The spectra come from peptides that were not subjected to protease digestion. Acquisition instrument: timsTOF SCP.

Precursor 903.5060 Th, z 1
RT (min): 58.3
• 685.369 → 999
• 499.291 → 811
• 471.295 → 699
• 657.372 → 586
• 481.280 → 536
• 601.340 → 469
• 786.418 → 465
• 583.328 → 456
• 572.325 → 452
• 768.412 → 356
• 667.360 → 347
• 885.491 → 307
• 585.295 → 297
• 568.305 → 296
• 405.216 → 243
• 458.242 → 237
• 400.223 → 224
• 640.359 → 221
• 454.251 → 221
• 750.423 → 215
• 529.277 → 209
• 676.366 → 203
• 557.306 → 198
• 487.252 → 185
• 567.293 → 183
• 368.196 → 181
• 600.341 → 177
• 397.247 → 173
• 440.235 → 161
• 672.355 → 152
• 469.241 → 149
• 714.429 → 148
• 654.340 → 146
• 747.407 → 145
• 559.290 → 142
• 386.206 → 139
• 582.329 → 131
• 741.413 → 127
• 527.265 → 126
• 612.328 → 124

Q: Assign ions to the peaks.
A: 405.216 y3 +WTV, 676.366 y6 +TGL, 747.407 y7 +A, 386.206 b5, 499.291 b6 +L, 685.369 b7 +W, 786.418 b8 +T, 557.306 y5-18, 368.196 b5-18, 481.280 b6-18, 667.360 b7-18, 768.412 b8-18, 471.295 a6, 657.372 a7, 885.491 precursor-18, 458.242 int. TGLW

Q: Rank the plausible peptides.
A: GVATGLWTV
Conf.: 0.99

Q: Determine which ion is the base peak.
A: The peak at m/z 685.369 is the ion b7, which here means the first 7 residues (GVATGLW), charge 1+.

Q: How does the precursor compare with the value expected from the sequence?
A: Calc. m/z 903.4934, error +13.9 ppm.

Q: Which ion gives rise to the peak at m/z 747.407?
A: Peak m/z 747.407 -> y7: the last 7 residues (ATGLWTV), charge 1+.

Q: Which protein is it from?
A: Dymeclin (DYM, Q7RTS9), residues 252 to 260.